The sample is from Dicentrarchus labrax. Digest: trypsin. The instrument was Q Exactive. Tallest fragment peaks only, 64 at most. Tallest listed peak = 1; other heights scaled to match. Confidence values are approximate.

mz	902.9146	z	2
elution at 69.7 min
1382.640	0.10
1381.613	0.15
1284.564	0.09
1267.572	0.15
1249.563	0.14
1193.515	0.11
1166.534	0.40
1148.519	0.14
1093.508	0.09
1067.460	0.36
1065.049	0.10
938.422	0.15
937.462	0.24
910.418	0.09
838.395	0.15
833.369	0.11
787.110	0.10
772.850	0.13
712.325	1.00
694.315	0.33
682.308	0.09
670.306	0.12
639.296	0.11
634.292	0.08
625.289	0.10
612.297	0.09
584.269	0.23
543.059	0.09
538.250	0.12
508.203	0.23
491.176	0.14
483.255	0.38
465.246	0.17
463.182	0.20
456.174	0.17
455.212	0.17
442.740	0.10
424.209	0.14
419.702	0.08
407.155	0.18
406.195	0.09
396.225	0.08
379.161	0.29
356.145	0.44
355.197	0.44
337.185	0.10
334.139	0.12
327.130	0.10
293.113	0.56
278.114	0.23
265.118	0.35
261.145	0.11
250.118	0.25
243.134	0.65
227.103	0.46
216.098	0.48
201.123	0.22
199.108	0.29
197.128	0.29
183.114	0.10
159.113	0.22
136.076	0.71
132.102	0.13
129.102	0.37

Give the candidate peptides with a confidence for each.
GGDPEKQPEEVTNYEI (confidence 99%)

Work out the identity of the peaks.
ion	m/z
y1+	132.10
imm(Y)	136.08
internal VT-H2O	183.11
internal PE-CO	199.11
internal VT	201.12
internal TN	216.10
internal PE	227.10
y2-H2O+	243.13
internal NY-CO	250.12
y2+	261.15
internal YE-CO	265.12
internal NY	278.11
internal YE	293.11
b4+	327.13
internal PEK-H2O	337.19
internal PEK	355.20
internal PEE	356.15
internal TNY	379.16
y3-H2O+	406.20
internal NYE	407.16
y3+	424.21
internal PEEV	455.21
b5+	456.17
internal PEKQ	483.26
internal TNYE	508.20
y4+	538.25
b6+	584.27
b12-H2O++	625.29
b12++	634.29
y5+	639.30
internal PEEVTN	670.31
b13-H2O++	682.31
b7-H2O+	694.32
b7+	712.33
b14++	772.85
b9+	938.42
b10+	1067.46
y9+	1093.51
b11-H2O+	1148.52
b11+	1166.53
b12-H2O+	1249.56
b12+	1267.57
b13+	1381.61

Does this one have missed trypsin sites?
Yes, 1; the enzyme did not cut after K6.

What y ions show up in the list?
y1, y2, y3, y4, y5 and y9.

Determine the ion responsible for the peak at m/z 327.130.
At m/z 327.130 the ion is b4+, which denotes the first 4 residues (GGDP), charge 1+.

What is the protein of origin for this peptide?
NADH dehydrogenase [ubiquinone] 1 beta subcomplex subunit 8, mitochondrial (A0A8P4FUX1), residues 182 to 197 (not unique: other genes encoding it, 1).